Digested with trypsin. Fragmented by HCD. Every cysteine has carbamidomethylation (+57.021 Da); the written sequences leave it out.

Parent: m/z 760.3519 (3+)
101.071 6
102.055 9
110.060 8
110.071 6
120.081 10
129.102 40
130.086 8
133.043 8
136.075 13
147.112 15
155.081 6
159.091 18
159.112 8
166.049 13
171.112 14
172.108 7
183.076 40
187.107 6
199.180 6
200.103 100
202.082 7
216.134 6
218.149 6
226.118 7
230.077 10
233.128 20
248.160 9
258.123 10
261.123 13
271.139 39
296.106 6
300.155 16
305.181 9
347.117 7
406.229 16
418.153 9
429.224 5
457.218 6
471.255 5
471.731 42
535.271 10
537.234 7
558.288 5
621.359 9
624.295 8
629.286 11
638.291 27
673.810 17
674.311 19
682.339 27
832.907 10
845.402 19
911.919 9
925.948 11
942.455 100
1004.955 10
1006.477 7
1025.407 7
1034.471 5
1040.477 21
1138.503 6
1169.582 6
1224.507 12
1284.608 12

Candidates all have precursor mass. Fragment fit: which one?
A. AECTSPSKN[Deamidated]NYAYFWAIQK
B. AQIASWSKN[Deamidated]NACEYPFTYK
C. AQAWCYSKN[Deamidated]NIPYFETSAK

C fits best. Matched b and y ions: 1 for A, 5 for B and 18 for C.

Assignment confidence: high, 85%
Also possible: AQAWCYSKNN[Deamidated]IPYFETSAK [very low, 15%]
Ion assignments under the best match: 101.071 is imm. Q; 102.055 is imm. E; 120.081 is imm. F; 129.102 is y1-H2O; 130.086 is y1-NH3; 133.043 is imm. C(cam); 136.075 is imm. Y; 147.112 is y1; 159.091 is imm. W; 172.108 is a2; 183.076 is b2-NH3; 200.103 is b2; 202.082 is int. N[Deamidated]N-CO; 216.134 is int. SK; 218.149 is y2; 230.077 is int. N[Deamidated]N; 233.128 is int. PY-CO; 258.123 is int. AW; 261.123 is int. PY; 271.139 is b3; 305.181 is y3; 347.117 is int. WC; 406.229 is y4; 418.153 is int. AWC; 429.224 is a4; 457.218 is b4; 471.255 is int. KN[Deamidated]NI; 471.731 is y8++; 535.271 is y5; 537.234 is int. PYFE; 682.339 is y6; 845.402 is y7; 911.919 is y15++; 942.455 is y8; 1004.955 is y16++; 1040.477 is y17++; 1169.582 is y10; 1224.507 is b10; 1284.608 is y11